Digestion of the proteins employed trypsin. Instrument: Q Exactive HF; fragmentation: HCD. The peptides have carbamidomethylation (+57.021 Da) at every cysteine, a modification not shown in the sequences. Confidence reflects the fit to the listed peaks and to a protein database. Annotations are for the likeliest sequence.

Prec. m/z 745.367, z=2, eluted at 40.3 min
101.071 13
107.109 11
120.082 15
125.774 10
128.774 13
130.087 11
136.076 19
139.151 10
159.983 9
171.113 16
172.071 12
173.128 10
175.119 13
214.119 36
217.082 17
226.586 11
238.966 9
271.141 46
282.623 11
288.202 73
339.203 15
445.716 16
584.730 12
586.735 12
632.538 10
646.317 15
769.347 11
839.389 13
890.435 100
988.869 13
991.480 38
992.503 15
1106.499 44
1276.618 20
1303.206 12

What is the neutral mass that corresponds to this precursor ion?
The calculation (m/z − 1.00728) × 2 returns 1488.719 Da.

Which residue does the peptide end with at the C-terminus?
Arginine (R).

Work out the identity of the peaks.
175.119 → y1 +R
288.202 → y2 +I
646.317 → y6
890.435 → y8 +PF
445.716 → y8++
991.480 → y9 +T
1106.499 → y10 +D
1276.618 → y12 +GL
214.119 → b2 +VN
271.141 → b3 +G
171.113 → internal GL
172.071 → internal NG
217.082 → internal DT
120.082 → Imm-F

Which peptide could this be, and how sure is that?
VNGLDTPFGADDIR
Match confidence: 0.99